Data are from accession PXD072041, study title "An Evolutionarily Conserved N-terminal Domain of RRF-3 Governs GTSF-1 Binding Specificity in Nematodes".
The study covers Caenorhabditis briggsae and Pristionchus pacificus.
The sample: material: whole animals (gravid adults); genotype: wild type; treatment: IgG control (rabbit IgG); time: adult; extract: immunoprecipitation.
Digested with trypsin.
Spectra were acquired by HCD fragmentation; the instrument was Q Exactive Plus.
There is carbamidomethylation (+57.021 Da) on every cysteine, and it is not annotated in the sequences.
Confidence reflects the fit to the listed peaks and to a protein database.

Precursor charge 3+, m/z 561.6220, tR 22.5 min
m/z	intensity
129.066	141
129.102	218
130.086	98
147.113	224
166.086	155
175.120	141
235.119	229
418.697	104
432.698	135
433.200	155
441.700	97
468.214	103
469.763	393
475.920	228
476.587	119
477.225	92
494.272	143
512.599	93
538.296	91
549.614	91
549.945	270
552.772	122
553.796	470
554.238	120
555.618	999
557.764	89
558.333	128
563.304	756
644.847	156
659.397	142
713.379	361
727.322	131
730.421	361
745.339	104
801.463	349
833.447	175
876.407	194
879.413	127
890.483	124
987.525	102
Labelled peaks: 175.120 = y1 +R, 558.333 = y5, 659.397 = y6 +T, 730.421 = y7 +A, 801.463 = y8 +A, 469.763 = y9++ +H, 538.296 = y10++ +H, 644.847 = y12++ +NV, 713.379 = y13++ +H, 475.920 = y13+++, 745.339 = b6, 441.700 = b7++ +H, 477.225 = b8++ +A, 727.322 = b6-H2O, 432.698 = b7-H2O++, 468.214 = b8-H2O++, 555.618 = precursor-H2O+++
Plausible peptides: {"EQHNVHHAATNVLGR": 0.99}
Mods: none; Elemental formula: C70H111N27O22; Error: +2.7 ppm; Protein: FA_desaturase domain-containing protein (WBGene00278587, A0A2A6CUC3); Taxon: Pristionchus pacificus; Order not shown by the fragments: E1-Q2, N4-V5, N11-G14